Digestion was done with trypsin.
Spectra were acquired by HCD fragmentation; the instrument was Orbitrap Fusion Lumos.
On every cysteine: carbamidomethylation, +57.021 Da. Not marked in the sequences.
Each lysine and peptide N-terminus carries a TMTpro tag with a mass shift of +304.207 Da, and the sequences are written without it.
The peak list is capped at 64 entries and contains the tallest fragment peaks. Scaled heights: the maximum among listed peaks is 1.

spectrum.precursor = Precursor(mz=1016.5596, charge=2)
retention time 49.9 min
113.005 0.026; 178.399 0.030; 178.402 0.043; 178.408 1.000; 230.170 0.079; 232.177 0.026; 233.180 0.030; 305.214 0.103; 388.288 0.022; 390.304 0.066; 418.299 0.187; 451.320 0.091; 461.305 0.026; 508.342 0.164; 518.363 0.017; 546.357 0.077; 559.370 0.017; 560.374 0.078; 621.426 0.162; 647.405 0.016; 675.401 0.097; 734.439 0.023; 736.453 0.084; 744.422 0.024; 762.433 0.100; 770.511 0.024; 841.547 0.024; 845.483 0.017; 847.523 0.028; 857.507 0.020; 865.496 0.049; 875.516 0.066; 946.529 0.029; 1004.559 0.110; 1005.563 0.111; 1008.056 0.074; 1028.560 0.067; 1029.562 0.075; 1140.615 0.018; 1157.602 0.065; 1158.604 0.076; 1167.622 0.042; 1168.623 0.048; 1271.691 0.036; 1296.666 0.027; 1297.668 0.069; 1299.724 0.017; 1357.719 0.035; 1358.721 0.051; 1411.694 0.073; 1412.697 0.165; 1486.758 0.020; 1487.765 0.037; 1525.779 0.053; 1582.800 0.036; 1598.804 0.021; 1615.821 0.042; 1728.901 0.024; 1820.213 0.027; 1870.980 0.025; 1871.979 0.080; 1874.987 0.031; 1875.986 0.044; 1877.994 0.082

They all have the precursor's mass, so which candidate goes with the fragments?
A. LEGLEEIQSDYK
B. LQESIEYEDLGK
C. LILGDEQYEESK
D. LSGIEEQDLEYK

B, namely LQESIEYEDLGK.

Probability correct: 99%
Explained peaks:
305.214: whole tag
390.304: a1
418.299: b1
451.320: y1
508.342: y2
518.363: a2
546.357: b2
621.426: y3
647.405: a3
675.401: b3
734.439: a4
736.453: y4
744.422: b4-H2O
762.433: b4
847.523: a5
857.507: b5-H2O
865.496: y5
875.516: b5
1004.559: b6
1005.563: b6 13C
1008.056: prec-NH3++
1028.560: y6
1029.562: y6 13C
1157.602: y7
1158.604: y7 13C
1167.622: b7
1168.623: b7 13C
1296.666: b8
1357.719: y9
1358.721: y9 13C
1411.694: b9
1486.758: y10